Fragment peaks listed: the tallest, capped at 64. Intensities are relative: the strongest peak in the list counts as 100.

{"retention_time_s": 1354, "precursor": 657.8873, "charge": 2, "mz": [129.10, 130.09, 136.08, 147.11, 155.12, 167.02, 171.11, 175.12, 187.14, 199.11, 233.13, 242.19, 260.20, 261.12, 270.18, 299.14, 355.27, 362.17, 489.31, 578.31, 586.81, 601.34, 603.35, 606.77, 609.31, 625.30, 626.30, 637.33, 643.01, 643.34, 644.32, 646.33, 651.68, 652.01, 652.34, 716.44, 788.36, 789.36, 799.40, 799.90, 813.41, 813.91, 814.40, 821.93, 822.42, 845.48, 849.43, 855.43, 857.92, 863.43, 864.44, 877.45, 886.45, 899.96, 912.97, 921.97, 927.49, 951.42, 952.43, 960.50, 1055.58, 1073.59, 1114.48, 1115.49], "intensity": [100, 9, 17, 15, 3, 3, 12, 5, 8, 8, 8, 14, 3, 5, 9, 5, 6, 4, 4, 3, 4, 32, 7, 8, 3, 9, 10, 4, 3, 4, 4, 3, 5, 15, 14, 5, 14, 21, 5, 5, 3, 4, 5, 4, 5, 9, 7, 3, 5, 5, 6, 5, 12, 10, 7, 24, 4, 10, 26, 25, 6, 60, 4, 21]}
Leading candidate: IKLDEINTQIK
Confidence: near certain, 99%
Calculated mass: 1313.7555 Da
Precursor mass error: +3.5 ppm
Share of listed intensity explained: 43%
Bonds covered: 9 of 10
Organism: Methanococcus maripaludis
Ions assigned:
129.10	y1-18
130.09	y1-17
147.11	y1
242.19	b2
260.20	y2
355.27	b3
489.31	y4
601.34	y10^2
603.35	y5
716.44	y6
845.48	y7
960.50	y8
1055.58	b9
1073.59	y9
Probable co-eluting peptide: TPYYYSAYER, charge 2, m/z 656.80; its peaks: y1 175.12, b2 199.11, b3 362.17, y5 625.30, y6 788.36, y7 951.42, y8 1114.48

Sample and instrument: Species in the dataset: Nitratidesulfovibrio vulgaris str. Hildenborough and Methanococcus maripaludis S2. Sample details: treatment: monoculture; material: whole cells; medium: CCMA medium, anaerobic, 37 °C; time: stationary phase. Digestion of the proteins employed trypsin. Run on Orbitrap Exploris 480, fragmented with HCD.